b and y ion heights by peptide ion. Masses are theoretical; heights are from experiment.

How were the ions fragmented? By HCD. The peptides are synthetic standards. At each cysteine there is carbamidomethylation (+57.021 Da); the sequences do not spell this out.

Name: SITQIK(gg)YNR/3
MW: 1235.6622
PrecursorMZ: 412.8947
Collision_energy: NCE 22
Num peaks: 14
175.119 4 y1
201.123 22 b2
289.162 7 y2
302.171 2 b3
347.685 14 y4^2
404.227 15 y5^2
430.230 3 b4
452.225 33 y3
468.257 5 y6^2
518.780 100 y7^2
543.314 2 b5
575.322 3 y8^2
694.363 20 y4
807.447 32 y5

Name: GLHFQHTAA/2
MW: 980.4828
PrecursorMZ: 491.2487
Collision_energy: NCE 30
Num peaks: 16
161.092 22 y2
171.113 10 b2
200.103 7 y4^2
262.140 18 y3
308.172 62 b3
360.682 63 b6^2
399.199 24 y4
406.196 94 y7^2
411.206 100 b7^2
446.725 49 b8^2
455.240 18 b4
527.257 10 y5
583.299 18 b5
674.326 27 y6
720.358 40 b6
811.385 16 y7

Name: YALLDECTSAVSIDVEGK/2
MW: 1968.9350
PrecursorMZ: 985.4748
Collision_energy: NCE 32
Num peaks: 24
147.113 4 y1
204.134 26 y2
235.108 100 b2
333.177 25 y3
348.192 60 b3
432.245 23 y4
461.276 4 b4
547.272 54 y5
576.303 6 b5
660.356 19 y6
705.345 4 b6
747.388 55 y7
846.457 34 y8
917.494 22 y9
1004.526 29 y10
1053.456 1 b9
1105.573 26 y11
1124.493 1 b10
1223.561 1 b11
1265.604 25 y12
1394.647 19 y13
1509.674 41 y14
1622.758 13 y15
1735.842 3 y16